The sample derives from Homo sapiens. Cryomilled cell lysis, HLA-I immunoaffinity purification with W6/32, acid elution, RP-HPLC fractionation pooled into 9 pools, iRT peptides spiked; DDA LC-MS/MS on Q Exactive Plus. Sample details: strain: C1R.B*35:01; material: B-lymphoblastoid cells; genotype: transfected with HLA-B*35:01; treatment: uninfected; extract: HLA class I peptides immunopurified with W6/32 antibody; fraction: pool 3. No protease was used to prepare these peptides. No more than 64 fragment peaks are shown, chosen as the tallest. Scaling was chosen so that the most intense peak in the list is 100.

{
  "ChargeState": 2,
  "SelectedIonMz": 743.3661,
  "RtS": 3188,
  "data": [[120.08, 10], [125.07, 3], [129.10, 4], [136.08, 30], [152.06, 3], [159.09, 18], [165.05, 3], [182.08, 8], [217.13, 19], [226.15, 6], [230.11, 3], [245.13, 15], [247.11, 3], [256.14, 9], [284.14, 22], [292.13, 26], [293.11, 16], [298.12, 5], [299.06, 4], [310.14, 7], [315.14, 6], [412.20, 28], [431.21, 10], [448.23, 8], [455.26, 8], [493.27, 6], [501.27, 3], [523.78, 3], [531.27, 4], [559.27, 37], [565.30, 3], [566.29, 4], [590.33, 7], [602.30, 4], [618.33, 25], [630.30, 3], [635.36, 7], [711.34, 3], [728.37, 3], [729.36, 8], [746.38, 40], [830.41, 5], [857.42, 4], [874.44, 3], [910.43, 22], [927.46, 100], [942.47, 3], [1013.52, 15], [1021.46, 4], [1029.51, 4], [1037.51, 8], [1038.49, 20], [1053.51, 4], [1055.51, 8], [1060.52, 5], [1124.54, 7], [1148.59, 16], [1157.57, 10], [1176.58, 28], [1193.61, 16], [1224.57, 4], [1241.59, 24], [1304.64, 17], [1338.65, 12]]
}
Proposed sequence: FPWQPKTGAYQY
Confidence: near certain
Mass error: +5.9 ppm
Intensity explained: 75%
Backbone bonds with an ion: 9 of 11
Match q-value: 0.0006
From protein: Nuclear pore membrane glycoprotein 210 (NUP210, Q8TEM1)
Neutral mass: 1484.718 Da
Peak identities:
927.46 y8
559.27 b4
136.08 imm Y
1176.58 b10
412.20 internal-PWQ
292.13 y2-H2O
618.33 internal-PKTGAY
1241.59 y10
910.43 y8-NH3
284.14 internal-PW
1038.49 y9-NH3
217.13 a2
159.09 imm W
1304.64 b11
1148.59 a10
293.11 y2-NH3
1013.52 b9
245.13 b2
1338.65 y11
431.21 b3
256.14 internal-PW-CO
455.26 internal-QPKT
182.08 y1
1037.51 y9-H2O
1055.51 y9
310.14 y2
226.15 internal-PK
315.14 internal-WQ
830.41 y7
531.27 a4
1224.57 y10-NH3
942.47 b8
230.11 internal-TGA